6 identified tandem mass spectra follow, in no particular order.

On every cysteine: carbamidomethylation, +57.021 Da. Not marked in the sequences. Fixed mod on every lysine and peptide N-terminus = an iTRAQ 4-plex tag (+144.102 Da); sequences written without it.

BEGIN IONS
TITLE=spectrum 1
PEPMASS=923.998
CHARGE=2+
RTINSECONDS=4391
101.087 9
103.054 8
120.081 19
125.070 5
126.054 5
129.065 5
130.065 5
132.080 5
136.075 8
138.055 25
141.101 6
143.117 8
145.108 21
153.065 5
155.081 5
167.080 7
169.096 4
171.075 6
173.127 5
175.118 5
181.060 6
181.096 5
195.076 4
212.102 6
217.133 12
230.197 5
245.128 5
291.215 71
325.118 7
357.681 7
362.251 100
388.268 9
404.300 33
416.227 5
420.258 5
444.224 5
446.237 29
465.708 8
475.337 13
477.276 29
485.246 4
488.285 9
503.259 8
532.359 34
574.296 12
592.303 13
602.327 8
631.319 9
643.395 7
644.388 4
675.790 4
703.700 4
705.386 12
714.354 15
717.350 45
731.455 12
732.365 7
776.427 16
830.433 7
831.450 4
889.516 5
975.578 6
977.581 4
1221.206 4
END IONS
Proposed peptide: ITENDIQIALDDAK
Estimated probability: 99%
Ions assigned: 291.215 (y1) | 362.251 (y2) | 477.276 (y3) | 592.303 (y4) | 705.386 (y5) | 776.427 (y6) | 889.516 (y7) | 488.285 (b3) | 602.327 (b4) | 717.350 (b5) | 830.433 (b6) | 574.296 (y4-H2O) | 230.197 (a1) | 145.108 (tag ion)

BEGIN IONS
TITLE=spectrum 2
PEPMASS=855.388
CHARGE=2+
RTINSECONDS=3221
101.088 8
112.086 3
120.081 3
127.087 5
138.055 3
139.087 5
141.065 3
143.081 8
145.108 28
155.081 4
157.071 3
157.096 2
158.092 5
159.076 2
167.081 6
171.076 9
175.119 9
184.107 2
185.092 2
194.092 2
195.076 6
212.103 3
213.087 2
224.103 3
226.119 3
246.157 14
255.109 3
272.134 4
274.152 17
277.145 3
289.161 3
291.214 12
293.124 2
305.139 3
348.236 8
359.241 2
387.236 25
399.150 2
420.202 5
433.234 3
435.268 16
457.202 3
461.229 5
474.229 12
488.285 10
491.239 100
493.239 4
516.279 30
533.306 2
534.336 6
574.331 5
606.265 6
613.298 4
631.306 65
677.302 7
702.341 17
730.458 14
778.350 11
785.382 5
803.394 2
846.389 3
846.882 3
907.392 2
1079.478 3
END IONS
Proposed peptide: ELEDATETADAMNR
Estimated probability: 99%
Ions assigned: 175.119 (y1) | 289.161 (y2) | 420.202 (y3) | 491.239 (y4) | 606.265 (y5) | 677.302 (y6) | 778.350 (y7) | 907.392 (y8) | 1079.478 (y10) | 274.152 (b1) | 387.236 (b2) | 516.279 (b3) | 631.306 (b4) | 702.341 (b5) | 803.394 (b6) | 158.092 (y1-NH3) | 272.134 (y2-NH3) | 613.298 (b4-H2O) | 785.382 (b6-H2O) | 246.157 (a1) | 359.241 (a2) | 488.285 (a3) | 846.389 (prec-H2O²⁺) | 846.882 (prec-NH3²⁺) | 112.086 (Imm-R-NH3) | 145.108 (tag ion)

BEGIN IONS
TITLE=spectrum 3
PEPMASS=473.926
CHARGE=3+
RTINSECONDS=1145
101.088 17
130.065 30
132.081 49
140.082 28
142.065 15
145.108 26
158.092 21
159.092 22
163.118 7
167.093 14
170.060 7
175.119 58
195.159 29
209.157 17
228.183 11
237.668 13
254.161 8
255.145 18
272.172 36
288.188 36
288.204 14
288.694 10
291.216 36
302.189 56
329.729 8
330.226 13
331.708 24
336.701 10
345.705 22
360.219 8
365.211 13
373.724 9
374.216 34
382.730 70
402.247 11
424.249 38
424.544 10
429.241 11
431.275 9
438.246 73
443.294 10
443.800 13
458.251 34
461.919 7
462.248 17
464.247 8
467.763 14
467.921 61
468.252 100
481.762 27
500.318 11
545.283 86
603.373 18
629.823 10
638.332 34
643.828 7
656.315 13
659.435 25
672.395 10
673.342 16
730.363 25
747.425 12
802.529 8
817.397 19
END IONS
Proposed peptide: KGESGQSWPR
Estimated probability: 99%
Ions assigned: 175.119 (y1) | 272.172 (y2) | 458.251 (y3) | 545.283 (y4) | 673.342 (y5) | 730.363 (y6) | 817.397 (y7) | 209.157 (b1²⁺) | 237.668 (b2²⁺) | 603.373 (b3) | 302.189 (b3²⁺) | 345.705 (b4²⁺) | 747.425 (b5) | 374.216 (b5²⁺) | 438.246 (b6²⁺) | 481.762 (b7²⁺) | 158.092 (y1-NH3) | 254.161 (y2-H2O) | 255.145 (y2-NH3) | 656.315 (y5-NH3) | 672.395 (b4-H2O) | 336.701 (b4-H2O²⁺) | 365.211 (b5-H2O²⁺) | 429.241 (b6-H2O²⁺) | 467.921 (prec-H2O³⁺) | 468.252 (prec-NH3³⁺) | 159.092 (Imm-W) | 145.108 (tag ion)

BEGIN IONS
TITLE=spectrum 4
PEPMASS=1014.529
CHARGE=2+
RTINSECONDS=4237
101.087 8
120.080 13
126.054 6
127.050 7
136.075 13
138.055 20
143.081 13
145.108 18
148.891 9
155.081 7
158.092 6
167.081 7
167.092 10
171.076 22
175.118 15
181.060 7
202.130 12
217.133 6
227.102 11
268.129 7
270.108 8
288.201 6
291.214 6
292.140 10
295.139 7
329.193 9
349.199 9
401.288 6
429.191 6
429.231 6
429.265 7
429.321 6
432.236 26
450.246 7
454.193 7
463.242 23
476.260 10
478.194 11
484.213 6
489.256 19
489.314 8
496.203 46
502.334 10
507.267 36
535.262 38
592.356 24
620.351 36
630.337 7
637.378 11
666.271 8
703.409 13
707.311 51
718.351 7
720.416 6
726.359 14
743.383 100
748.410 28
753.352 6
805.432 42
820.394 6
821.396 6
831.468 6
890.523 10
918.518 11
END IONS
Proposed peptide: FQDGDLTLYQSNTILR
Estimated probability: 99%
Ions assigned: 175.118 (y1) | 288.201 (y2) | 401.288 (y3) | 502.334 (y4) | 703.409 (y6) | 831.468 (y7) | 535.262 (b3) | 707.311 (b5) | 820.394 (b6) | 158.092 (y1-NH3) | 489.256 (y8-NH3²⁺) | 507.267 (a3) | 120.080 (Imm-F) | 136.075 (Imm-Y) | 145.108 (tag ion)

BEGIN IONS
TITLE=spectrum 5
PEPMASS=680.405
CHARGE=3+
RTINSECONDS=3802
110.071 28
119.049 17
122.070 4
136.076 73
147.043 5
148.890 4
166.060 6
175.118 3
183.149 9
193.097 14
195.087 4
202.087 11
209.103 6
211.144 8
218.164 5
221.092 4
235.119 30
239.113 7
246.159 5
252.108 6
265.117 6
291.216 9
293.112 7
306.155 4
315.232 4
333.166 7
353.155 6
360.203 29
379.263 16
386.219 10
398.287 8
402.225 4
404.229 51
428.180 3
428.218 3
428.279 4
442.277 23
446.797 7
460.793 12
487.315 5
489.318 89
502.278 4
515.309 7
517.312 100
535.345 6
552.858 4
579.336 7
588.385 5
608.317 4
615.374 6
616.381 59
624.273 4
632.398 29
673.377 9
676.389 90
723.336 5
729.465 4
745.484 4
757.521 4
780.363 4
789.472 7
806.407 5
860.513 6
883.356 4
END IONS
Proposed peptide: KVIQYLAYVASSHK
Estimated probability: 99%
Ions assigned: 291.216 (y1) | 428.279 (y2) | 515.309 (y3) | 673.377 (y5) | 315.232 (b3²⁺) | 757.521 (b4) | 379.263 (b4²⁺) | 460.793 (b5²⁺) | 552.858 (b7²⁺) | 110.071 (Imm-H) | 136.076 (Imm-Y)

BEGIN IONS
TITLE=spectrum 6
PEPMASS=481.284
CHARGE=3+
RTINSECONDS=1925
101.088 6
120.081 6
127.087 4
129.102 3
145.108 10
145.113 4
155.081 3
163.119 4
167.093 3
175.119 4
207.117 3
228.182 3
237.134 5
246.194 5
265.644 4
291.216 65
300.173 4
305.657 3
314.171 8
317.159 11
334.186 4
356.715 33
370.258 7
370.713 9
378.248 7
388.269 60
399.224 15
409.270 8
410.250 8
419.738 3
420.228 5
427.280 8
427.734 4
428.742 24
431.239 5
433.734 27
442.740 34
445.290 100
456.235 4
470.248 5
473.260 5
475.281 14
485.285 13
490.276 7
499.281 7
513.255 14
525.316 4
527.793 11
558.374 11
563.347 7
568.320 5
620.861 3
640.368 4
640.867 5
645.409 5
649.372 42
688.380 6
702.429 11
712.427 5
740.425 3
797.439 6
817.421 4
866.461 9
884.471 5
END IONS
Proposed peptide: GDRGPIGSIGPK
Estimated probability: 99%
Ions assigned: 291.216 (y1) | 388.269 (y2) | 445.290 (y3) | 558.374 (y4) | 645.409 (y5) | 702.429 (y6) | 563.347 (y10²⁺) | 620.861 (y11²⁺) | 317.159 (b2) | 473.260 (b3) | 237.134 (b3²⁺) | 265.644 (b4²⁺) | 314.171 (b5²⁺) | 740.425 (b6) | 370.713 (b6²⁺) | 797.439 (b7) | 399.224 (b7²⁺) | 884.471 (b8) | 442.740 (b8²⁺) | 499.281 (b9²⁺) | 527.793 (b10²⁺) | 370.258 (y2-H2O) | 427.280 (y3-H2O) | 456.235 (b3-NH3) | 513.255 (b4-NH3) | 305.657 (b5-NH3²⁺) | 866.461 (b8-H2O) | 433.734 (b8-H2O²⁺) | 490.276 (b9-H2O²⁺) | 712.427 (a6) | 475.281 (prec-H2O³⁺) | 127.087 (int(GP-CO)) | 155.081 (int(GP)) | 145.108 (tag ion)

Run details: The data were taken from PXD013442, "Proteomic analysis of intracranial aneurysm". Organism of origin: Homo sapiens. Pooled tissue disrupted in liquid nitrogen, lysed in 0.5% SDS/100 mM TEAB, BCA assay; serum pooled and depleted with MARS-14 column; iTRAQ labelling; LC-MS/MS on LTQ Orbitrap. Sample details: material: brain vessel tissue; groups in itraq mix: control and three intracranial aneurysm subgroups (pooled). Proteins were proteolysed with trypsin. The measurements used LTQ Orbitrap as the mass spectrometer and HCD for fragmentation.